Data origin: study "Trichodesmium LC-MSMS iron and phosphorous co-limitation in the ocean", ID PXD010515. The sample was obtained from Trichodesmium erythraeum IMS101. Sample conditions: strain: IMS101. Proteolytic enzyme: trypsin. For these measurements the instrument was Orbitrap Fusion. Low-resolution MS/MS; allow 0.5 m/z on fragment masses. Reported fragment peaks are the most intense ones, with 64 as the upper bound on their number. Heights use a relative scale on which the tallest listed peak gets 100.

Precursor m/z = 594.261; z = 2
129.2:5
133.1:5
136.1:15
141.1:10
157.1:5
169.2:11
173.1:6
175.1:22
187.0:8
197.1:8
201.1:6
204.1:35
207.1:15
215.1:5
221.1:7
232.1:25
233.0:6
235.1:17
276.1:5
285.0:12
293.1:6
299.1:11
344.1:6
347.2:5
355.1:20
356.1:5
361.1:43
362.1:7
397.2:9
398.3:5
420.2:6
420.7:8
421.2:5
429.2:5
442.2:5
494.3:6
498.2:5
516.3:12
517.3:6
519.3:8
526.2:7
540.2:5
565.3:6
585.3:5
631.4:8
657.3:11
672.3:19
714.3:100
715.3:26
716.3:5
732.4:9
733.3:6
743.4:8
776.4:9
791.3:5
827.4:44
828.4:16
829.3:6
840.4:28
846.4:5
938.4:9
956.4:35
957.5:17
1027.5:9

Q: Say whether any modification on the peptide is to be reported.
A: Yes, this peptide carries carbamidomethylation on C1.

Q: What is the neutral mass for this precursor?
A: 1186.507 Da. Working: subtract the proton mass 1.00728 from the m/z, then multiply by 2.

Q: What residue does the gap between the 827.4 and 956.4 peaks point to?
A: Peak-to-peak difference 129.0; matches glutamate (E), residue mass 129.0.

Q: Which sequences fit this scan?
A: C(cam)AEIGGYFDR
P(correct): 0.99

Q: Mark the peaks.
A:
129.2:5 [?]
133.1:5 [a_1]
136.1:15 [Y immonium]
141.1:10 [?]
157.1:5 [y_1-H2O]
169.2:11 [?]
173.1:6 [?]
175.1:22 [y_1]
187.0:8 [?]
197.1:8 [?]
201.1:6 [?]
204.1:35 [a_2]
207.1:15 [?]
215.1:5 [b_2-NH3]
221.1:7 [?]
232.1:25 [b_2]
233.0:6 [?]
235.1:17 [?]
276.1:5 [?]
285.0:12 [?]
293.1:6 [?]
299.1:11 [?]
344.1:6 [?]
347.2:5 [?]
355.1:20 [?]
356.1:5 [?]
361.1:43 [b_3]
362.1:7 [b_3 iso1]
397.2:9 [?]
398.3:5 [?]
420.2:6 [y_3-NH3]
420.7:8 [?]
421.2:5 [?]
429.2:5 [?]
442.2:5 [?]
494.3:6 [?]
498.2:5 [?]
516.3:12 [?]
517.3:6 [?]
519.3:8 [?]
526.2:7 [?]
540.2:5 [?]
565.3:6 [?]
585.3:5 [prec-H2O^2+]
631.4:8 [?]
657.3:11 [y_5]
672.3:19 [?]
714.3:100 [y_6]
715.3:26 [y_6 iso1]
716.3:5 [?]
732.4:9 [?]
733.3:6 [?]
743.4:8 [?]
776.4:9 [?]
791.3:5 [?]
827.4:44 [y_7]
828.4:16 [y_7 iso1]
829.3:6 [?]
840.4:28 [?]
846.4:5 [?]
938.4:9 [y_8-H2O]
956.4:35 [y_8]
957.5:17 [y_8 iso1]
1027.5:9 [y_9]

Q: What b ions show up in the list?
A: b2 and b3.

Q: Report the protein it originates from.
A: Phycocyanin, beta subunit (Tery_5049, Q10UW7), residues 157 to 166.